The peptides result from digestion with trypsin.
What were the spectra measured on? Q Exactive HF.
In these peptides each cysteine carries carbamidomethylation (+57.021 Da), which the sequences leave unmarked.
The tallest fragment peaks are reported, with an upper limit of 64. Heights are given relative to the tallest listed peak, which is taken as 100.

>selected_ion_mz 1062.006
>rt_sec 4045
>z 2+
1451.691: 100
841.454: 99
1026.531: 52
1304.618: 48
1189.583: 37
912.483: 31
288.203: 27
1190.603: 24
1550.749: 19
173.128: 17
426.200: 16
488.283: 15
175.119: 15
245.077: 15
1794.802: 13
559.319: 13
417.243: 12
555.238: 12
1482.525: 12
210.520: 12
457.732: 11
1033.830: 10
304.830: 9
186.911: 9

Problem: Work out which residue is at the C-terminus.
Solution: That is arginine (R).

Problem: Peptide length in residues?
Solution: Residue count: 20.

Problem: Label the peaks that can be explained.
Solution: 1451.691 y13, 841.454 y8, 1026.531 y10, 1304.618 y12, 1189.583 y11, 912.483 y9, 288.203 y2, 1550.749 y14, 173.128 a2, 426.200 b5-H2O, 488.283 y4, 175.119 y1, 245.077 int(DE), 1794.802 y16, 559.319 y5, 417.243 y3, 555.238 b6-H2O

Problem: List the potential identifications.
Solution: SLGADEVFDYNAPNAAAEIR
Confidence: 99%
Also possible: none

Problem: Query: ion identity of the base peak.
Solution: m/z 1451.691: y13, the last 13 residues (FDYNAPNAAAEIR), charge 1+.

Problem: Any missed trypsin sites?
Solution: Count: 0.

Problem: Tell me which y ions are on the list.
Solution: y1, y2, y3, y4, y5, y8, y9, y10, y11, y12, y13, y14 and y16.

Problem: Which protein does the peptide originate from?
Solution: Enoyl reductase (ER) domain-containing protein (ASPBRDRAFT_45465, A0A1L9UES5), residues 195 to 214.